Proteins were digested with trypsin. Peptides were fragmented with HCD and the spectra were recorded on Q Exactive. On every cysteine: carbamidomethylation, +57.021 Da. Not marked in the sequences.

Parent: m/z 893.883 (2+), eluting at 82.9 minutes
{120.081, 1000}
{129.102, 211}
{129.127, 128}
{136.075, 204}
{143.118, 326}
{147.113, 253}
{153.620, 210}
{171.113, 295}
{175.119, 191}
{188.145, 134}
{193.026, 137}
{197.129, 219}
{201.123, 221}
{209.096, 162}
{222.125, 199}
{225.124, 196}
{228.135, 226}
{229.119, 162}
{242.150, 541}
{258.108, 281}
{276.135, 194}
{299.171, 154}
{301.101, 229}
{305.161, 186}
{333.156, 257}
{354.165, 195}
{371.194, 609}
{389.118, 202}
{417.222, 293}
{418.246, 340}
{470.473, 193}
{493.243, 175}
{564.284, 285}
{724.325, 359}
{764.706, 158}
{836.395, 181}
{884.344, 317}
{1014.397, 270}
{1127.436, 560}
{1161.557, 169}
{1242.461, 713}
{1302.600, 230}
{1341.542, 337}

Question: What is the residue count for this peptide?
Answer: Length: 15 residues.

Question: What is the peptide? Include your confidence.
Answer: GAFGLVDNECCFNQR
Confidence: 99%

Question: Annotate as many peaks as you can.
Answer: immonium F at 120.08, y1 at 175.12, b3 at 276.14, a4 at 305.16, b4 at 333.16, y3 at 417.22, y4 at 564.28, y5 at 724.33, y6 at 884.34, y8 at 1127.44, y9 at 1242.46, y10 at 1341.54

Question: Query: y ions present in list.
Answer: y1, y3, y4, y5, y6, y8, y9 and y10.

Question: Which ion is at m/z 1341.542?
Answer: The peak at m/z 1341.542 is y10: the last 10 residues (VDNECCFNQR), charge 1+.

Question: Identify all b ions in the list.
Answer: b3 and b4.

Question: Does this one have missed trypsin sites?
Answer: No.